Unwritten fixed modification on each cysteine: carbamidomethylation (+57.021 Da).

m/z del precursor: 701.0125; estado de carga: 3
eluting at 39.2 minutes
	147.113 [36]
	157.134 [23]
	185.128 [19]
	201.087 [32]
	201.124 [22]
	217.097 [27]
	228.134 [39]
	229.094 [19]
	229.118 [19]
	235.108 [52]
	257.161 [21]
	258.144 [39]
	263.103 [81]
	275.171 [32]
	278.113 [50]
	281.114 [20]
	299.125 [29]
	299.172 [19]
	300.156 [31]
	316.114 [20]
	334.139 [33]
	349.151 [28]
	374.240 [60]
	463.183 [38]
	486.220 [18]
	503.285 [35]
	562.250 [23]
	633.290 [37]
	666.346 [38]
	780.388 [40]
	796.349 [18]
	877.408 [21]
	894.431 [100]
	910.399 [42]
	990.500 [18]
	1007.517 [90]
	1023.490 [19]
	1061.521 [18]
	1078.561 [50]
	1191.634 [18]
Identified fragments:
147.113	y1
275.171	y2
374.240	y3
503.285	y4
666.346	y5
780.388	y6
894.431	y7
1007.517	y8
1078.561	y9
1191.634	y10
263.103	b2
334.139	b3
463.183	b4
562.250	b5
633.290	b6
796.349	b7
910.399	b8
1023.490	b9
257.161	y2-H2O
258.144	y2-NH3
877.408	y7-NH3
990.500	y8-NH3
1061.521	y9-NH3
235.108	a2
157.134	LA-CO internal
185.128	LA internal
201.087	AE internal
201.124	EV-CO internal
228.134	NL internal
229.094	NN internal
229.118	EV internal
278.113	YN internal
299.172	NLA internal
300.156	AEV internal
316.114	DAE internal
349.151	AYN internal
Sequence: FDAEVAYNLALNNYEVQK
Confidence: 99%
Modifications: none
Formula: C95H141N23O31
Theoretical neutral mass: 2100.0164 Da
Intensity explained: 93%
Bond coverage: 16 of 17
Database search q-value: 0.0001
Observed mass: 2100.016 Da
Order taken from the database: F1-D2

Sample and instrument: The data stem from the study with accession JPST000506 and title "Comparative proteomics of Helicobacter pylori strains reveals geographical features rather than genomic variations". The protease here was trypsin.